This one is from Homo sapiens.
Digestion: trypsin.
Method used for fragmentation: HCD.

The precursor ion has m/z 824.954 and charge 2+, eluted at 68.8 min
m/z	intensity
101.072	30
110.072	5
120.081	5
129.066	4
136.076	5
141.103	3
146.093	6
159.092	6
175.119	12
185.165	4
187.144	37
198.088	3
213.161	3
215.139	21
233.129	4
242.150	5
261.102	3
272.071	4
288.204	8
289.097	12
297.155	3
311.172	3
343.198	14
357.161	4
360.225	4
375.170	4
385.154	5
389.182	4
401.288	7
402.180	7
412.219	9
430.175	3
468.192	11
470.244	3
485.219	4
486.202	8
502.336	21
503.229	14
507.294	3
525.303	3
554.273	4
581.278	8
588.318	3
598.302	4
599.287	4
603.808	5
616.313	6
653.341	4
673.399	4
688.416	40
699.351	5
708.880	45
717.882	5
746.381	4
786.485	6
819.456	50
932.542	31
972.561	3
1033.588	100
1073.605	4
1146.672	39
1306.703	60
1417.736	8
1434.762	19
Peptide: TLQC(cam)ITLMWTLLR
Reliability: 99%
Other candidates: -
PTMs: carbamidomethylation on C4
Molecular formula: C74H125N19O19S2
Bond coverage: 11 of 12
Protein: DNA repair and recombination protein RAD54-like (RAD54L, Q92698)
Taxon: Homo sapiens
Residues the ladder does not order: T1-L2
Marked peaks:
101.072	30	Q immonium
110.072	5	?
120.081	5	?
129.066	4	?
136.076	5	?
141.103	3	?
146.093	6	?
159.092	6	W immonium
175.119	12	y1
185.165	4	?
187.144	37	a2
198.088	3	?
213.161	3	?
215.139	21	b2
233.129	4	?
242.150	5	internal-LQ
261.102	3	internal-QC(cam)-CO
272.071	4	?
288.204	8	y2
289.097	12	internal-QC(cam)
297.155	3	?
311.172	3	?
343.198	14	b3
357.161	4	internal-C(cam)IT-H2O
360.225	4	?
375.170	4	internal-C(cam)IT
385.154	5	?
389.182	4	?
401.288	7	y3
402.180	7	internal-LQC(cam)
412.219	9	?
430.175	3	?
468.192	11	?
470.244	3	?
485.219	4	b4-H2O
486.202	8	b4-NH3
502.336	21	y4
503.229	14	b4
507.294	3	?
525.303	3	?
554.273	4	?
581.278	8	?
588.318	3	a5
598.302	4	b5-H2O
599.287	4	b5-NH3
603.808	5	?
616.313	6	b5
653.341	4	?
673.399	4	?
688.416	40	y5
699.351	5	b6-H2O
708.880	45	y11-H2O^2
717.882	5	y11^2
746.381	4	?
786.485	6	?
819.456	50	y6
932.542	31	y7
972.561	3	?
1033.588	100	y8
1073.605	4	?
1146.672	39	y9
1306.703	60	y10
1417.736	8	y11-NH3
1434.762	19	y11